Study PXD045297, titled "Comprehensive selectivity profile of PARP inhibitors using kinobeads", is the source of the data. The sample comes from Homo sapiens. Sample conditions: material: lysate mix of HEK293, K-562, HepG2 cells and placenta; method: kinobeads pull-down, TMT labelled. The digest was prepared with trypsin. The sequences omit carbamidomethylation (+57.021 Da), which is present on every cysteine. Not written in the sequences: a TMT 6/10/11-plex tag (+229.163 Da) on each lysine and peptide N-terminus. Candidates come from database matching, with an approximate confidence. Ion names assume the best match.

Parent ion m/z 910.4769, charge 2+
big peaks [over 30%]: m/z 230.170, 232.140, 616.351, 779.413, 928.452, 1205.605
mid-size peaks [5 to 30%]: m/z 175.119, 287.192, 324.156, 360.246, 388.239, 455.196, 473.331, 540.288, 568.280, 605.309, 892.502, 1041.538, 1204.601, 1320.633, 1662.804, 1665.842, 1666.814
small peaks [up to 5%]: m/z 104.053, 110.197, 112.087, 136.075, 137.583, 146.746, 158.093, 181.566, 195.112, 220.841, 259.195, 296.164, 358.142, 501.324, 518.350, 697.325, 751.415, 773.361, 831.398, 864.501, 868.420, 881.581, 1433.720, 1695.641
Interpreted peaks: 616.351 = b4 | 232.140 = y2 | 928.452 = y8 | 779.413 = b5 | 230.170 = whole tag | 892.502 = b6 | 388.239 = b2 | 175.119 = y1 | 324.156 = internal PPE | 287.192 = b1 | 1204.601 = y10 | 360.246 = a2 | 455.196 = internal PPEM | 473.331 = a3 | 605.309 = y5 | 568.280 = internal PPEMI | 1041.538 = y9 | 864.501 = a6 | 751.415 = a5 | 831.398 = y7 | 112.087 = imm. R-17 | 259.195 = a1 | 501.324 = b3 | 136.075 = imm. Y | 158.093 = y1-17 | 697.325 = internal PPEMIE | 104.053 = imm. M | 358.142 = internal PEM | 195.112 = internal PP
Likeliest peptide: GTLDYLPPEMIEGR
Match probability: 0.99
PTMs: only the fixed ones; Formula: C78[13C]4H131N18[15N]O25S; Share of listed intensity explained: 81%; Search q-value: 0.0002; Measured neutral mass: 1818.939 Da; Specificity: one end was not made by the enzyme; Order not shown by the fragments: P8-E9, M10-E12